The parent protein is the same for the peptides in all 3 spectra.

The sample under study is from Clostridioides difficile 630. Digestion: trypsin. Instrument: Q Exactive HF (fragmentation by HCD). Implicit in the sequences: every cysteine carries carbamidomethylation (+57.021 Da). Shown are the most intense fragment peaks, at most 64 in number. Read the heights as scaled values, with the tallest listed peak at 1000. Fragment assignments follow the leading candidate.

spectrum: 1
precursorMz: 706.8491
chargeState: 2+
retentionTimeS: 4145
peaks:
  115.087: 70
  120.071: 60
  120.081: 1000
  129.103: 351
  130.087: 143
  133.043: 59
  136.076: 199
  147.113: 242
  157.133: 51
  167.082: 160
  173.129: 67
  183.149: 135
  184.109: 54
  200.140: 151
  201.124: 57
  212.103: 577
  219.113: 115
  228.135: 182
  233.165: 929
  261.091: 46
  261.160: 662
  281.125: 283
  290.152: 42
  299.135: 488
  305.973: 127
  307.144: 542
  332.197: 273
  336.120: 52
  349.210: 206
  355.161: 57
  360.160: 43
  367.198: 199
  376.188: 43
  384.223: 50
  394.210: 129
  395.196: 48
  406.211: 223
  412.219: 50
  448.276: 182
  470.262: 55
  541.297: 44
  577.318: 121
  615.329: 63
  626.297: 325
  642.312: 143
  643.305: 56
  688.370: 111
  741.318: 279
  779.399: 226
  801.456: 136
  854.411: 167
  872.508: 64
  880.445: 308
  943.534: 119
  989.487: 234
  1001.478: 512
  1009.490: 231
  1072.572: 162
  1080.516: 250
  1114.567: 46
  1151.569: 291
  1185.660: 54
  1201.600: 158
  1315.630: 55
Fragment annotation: 147.113 -> y_1, 307.144 -> y_2, 406.211 -> y_3, 626.297 -> y_5, 741.318 -> y_6, 854.411 -> y_7, 1001.478 -> y_8, 1114.567 -> y_9, 1201.600 -> y_10, 1315.630 -> y_11, 212.103 -> b_2, 299.135 -> b_3, 412.219 -> b_4, 129.103 -> y_1-18, 130.087 -> y_1-17, 281.125 -> b_3-18, 394.210 -> b_4-18, 395.196 -> b_4-17, 989.487 -> b_9-18, 184.109 -> a_2, 384.223 -> a_4, 173.129 -> internal SI-28, 201.124 -> internal SI, 233.165 -> internal IF-28, 261.160 -> internal IF, 336.120 -> internal DGY, 376.188 -> internal FLD, 120.081 -> imm F, 133.043 -> imm C(cam), 136.076 -> imm Y
Best match: PNSIFLDGYVCK 99%

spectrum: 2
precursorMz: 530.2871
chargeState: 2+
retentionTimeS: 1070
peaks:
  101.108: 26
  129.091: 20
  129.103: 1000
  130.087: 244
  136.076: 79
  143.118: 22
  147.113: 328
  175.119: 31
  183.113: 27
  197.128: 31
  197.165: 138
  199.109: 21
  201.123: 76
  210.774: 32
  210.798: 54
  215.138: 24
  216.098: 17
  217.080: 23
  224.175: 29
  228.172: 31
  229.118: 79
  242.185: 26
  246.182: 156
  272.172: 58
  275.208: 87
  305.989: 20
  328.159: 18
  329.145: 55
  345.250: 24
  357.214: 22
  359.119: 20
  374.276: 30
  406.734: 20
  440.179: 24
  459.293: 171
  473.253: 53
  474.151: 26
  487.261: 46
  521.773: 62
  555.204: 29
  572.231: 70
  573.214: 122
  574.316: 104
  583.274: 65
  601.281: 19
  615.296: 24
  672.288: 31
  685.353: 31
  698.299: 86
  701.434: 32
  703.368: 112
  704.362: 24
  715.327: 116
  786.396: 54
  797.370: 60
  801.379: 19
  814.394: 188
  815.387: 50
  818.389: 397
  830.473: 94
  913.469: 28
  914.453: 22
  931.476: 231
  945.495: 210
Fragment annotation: 147.113 -> y_1, 246.182 -> y_2, 345.250 -> y_3, 459.293 -> y_4, 574.316 -> y_5, 703.368 -> y_6, 818.389 -> y_7, 931.476 -> y_8, 242.185 -> b_2, 357.214 -> b_3, 601.281 -> b_5, 715.327 -> b_6, 814.394 -> b_7, 913.469 -> b_8, 129.103 -> y_1-18, 130.087 -> y_1-17, 228.172 -> y_2-18, 685.353 -> y_6-18, 914.453 -> y_8-17, 224.175 -> b_2-18, 583.274 -> b_5-18, 698.299 -> b_6-17, 797.370 -> b_7-17, 101.108 -> a_1, 786.396 -> a_7, 521.773 -> prec-17^2, 201.123 -> internal ID-28, 229.118 -> internal ID, 329.145 -> internal N[Deamidated]NV, 359.119 -> internal EN[Deamidated]N, 474.151 -> internal DEN[Deamidated]N
Best match: KIDEN[Deamidated]NVVK 99%

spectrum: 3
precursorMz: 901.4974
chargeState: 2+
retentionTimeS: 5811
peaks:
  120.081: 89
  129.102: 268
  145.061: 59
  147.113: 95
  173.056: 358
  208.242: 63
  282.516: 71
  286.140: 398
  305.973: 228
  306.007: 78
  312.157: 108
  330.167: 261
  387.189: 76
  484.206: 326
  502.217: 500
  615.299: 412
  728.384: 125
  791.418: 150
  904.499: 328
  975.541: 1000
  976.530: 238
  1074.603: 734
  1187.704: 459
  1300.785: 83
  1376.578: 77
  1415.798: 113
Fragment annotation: 147.113 -> y_1, 791.418 -> y_6, 904.499 -> y_7, 975.541 -> y_8, 1074.603 -> y_9, 1187.704 -> y_10, 1300.785 -> y_11, 1415.798 -> y_12, 173.056 -> b_1, 286.140 -> b_2, 387.189 -> b_3, 502.217 -> b_4, 615.299 -> b_5, 728.384 -> b_6, 129.102 -> y_1-18, 484.206 -> b_4-18, 145.061 -> a_1, 312.157 -> internal ITD-18, 330.167 -> internal ITD
Best match: [Carbamyl]-EITDLLVAINRPYNK 90%

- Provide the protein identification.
  Single-stranded DNA-binding protein (ssb, Q17ZY1).

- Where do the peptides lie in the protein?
  PNSIFLDGYVCK (107-118), EITDLLVAINRPYNK (130-144), KIDENNVVK (183-191).

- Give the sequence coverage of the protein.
  36 of 211 residues; coverage 17%.